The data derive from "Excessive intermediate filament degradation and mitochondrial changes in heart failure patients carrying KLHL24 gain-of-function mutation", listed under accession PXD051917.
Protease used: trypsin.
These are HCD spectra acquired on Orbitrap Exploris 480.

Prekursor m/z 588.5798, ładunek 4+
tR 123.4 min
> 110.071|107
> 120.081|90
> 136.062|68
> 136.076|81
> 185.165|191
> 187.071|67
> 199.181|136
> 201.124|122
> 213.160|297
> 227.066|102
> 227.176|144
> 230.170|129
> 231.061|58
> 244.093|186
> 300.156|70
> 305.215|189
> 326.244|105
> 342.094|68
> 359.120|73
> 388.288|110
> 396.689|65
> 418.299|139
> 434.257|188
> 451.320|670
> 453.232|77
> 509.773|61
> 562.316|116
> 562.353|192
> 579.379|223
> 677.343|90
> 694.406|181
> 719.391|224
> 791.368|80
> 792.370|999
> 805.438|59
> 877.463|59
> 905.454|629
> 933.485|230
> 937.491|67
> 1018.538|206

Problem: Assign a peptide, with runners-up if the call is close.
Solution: [TMTpro]-EQDDLLVLLADQDQK[TMTpro]
Probability: 0.99

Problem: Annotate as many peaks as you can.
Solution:
b(4)+	792.370
y(1)+	451.320
b(5)+	905.454
int(LV)	213.160
y(2)+	579.379
b(6)+	1018.538
y(2)-NH3+	562.353
int(LV-CO)	185.165
tag ion	305.215
b(1)+	434.257
int(QD)	244.093
y(3)+	694.406
int(LL)	227.176
int(LL-CO)	199.181
b(2)+	562.316
int(LLV)	326.244
b(3)+	677.343
int(QDD)	359.120
int(LAD)	300.156
y(5)+	937.491
int(AD)	187.071
y(4)-NH3+	805.438
a(5)+	877.463
int(DD)	231.061

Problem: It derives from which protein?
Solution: General vesicular transport factor p115 (USO1, O60763), residues 905 to 919.

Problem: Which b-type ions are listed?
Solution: b1, b2, b3, b4, b5 and b6.

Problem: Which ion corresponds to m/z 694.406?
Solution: m/z 694.406, ion y(3)+, the last 3 residues (DQK), charge 1+.

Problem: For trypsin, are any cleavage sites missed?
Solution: No site was missed.